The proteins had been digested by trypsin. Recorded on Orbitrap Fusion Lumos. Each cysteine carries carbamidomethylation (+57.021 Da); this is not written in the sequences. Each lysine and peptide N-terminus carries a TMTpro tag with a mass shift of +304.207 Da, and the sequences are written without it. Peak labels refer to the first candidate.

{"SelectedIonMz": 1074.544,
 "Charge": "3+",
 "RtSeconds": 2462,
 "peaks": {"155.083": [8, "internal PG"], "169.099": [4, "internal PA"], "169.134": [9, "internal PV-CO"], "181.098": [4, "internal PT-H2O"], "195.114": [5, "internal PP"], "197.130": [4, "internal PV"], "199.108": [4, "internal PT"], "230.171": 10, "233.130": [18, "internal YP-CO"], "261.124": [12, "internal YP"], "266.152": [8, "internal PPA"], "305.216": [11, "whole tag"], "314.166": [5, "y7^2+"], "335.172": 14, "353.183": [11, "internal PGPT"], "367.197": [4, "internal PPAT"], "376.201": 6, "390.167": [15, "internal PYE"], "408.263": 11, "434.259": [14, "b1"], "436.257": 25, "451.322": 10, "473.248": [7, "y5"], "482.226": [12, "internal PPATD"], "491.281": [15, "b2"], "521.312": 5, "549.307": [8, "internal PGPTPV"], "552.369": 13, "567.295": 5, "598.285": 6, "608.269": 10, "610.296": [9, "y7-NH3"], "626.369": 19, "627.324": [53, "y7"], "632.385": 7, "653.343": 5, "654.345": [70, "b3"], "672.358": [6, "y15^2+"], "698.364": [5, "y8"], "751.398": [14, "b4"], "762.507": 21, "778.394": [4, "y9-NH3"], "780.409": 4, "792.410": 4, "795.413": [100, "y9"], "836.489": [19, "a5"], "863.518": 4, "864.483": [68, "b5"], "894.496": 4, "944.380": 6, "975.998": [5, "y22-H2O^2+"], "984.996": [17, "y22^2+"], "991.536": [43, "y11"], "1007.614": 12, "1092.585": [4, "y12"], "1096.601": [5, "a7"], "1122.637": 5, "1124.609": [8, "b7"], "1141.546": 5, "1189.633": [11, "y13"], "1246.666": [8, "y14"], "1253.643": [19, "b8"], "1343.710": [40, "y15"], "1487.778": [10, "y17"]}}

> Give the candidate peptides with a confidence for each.
EGYPLPYEPPATDGSPGPTPVPAPGPGSGR, probability 0.99

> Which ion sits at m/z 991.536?
Peak at m/z 991.536, assigned y11: the last 11 residues (PVPAPGPGSGR), charge 1+.